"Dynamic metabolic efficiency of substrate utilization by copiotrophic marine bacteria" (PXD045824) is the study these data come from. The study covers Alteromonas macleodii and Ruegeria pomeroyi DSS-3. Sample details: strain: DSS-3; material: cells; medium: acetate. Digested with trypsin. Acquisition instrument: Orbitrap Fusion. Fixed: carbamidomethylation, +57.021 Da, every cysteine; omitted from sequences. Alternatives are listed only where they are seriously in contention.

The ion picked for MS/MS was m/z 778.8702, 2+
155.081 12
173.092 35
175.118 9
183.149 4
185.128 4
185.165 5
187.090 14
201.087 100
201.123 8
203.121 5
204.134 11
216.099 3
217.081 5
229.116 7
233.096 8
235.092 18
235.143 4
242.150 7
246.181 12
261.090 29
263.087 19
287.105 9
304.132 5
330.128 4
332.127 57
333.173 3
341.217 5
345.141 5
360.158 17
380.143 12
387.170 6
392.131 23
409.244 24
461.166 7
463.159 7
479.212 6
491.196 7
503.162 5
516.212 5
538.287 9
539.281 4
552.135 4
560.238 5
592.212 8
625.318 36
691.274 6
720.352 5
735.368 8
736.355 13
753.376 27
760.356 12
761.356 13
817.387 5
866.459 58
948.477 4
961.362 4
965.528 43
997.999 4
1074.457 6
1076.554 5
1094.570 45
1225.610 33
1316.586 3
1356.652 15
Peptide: AEMMEVLQSEYVK (high, 99%)
Modified residues: none
Monoisotopic mass: 1555.7262 Da
Precursor error: -0.2 ppm
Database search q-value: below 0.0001
Source protein: Oligopeptide/dipeptide ABC transporter, permease protein (SPO3775, Q5LLZ0)
Protein positions: 210-222
What each peak is:
155.081 12 ?
173.092 35 a2
175.118 9 ?
183.149 4 ?
185.128 4 ?
185.165 5 ?
187.090 14 ?
201.087 100 b2
201.123 8 internal-EV-CO
203.121 5 ?
204.134 11 ?
216.099 3 internal-QS
217.081 5 internal-SE
229.116 7 internal-EV
233.096 8 internal-EM-CO
235.092 18 internal-MM-CO
235.143 4 ?
242.150 7 internal-LQ
246.181 12 y2
261.090 29 internal-EM
263.087 19 internal-MM
287.105 9 ?
304.132 5 a3
330.128 4 ?
332.127 57 b3
333.173 3 ?
341.217 5 internal-VLQ
345.141 5 internal-QSE
360.158 17 internal-MEV
380.143 12 internal-SEY
387.170 6 ?
392.131 23 internal-EMM
409.244 24 y3
461.166 7 ?
463.159 7 ?
479.212 6 internal-SEYV
491.196 7 internal-MMEV
503.162 5 ?
516.212 5 ?
538.287 9 y4
539.281 4 ?
552.135 4 ?
560.238 5 ?
592.212 8 b5
625.318 36 y5
691.274 6 b6
720.352 5 ?
735.368 8 y6-H2O
736.355 13 y6-NH3
753.376 27 y6
760.356 12 ?
761.356 13 ?
817.387 5 ?
866.459 58 y7
948.477 4 ?
961.362 4 ?
965.528 43 y8
997.999 4 ?
1074.457 6 ?
1076.554 5 y9-H2O
1094.570 45 y9
1225.610 33 y10
1316.586 3 ?
1356.652 15 y11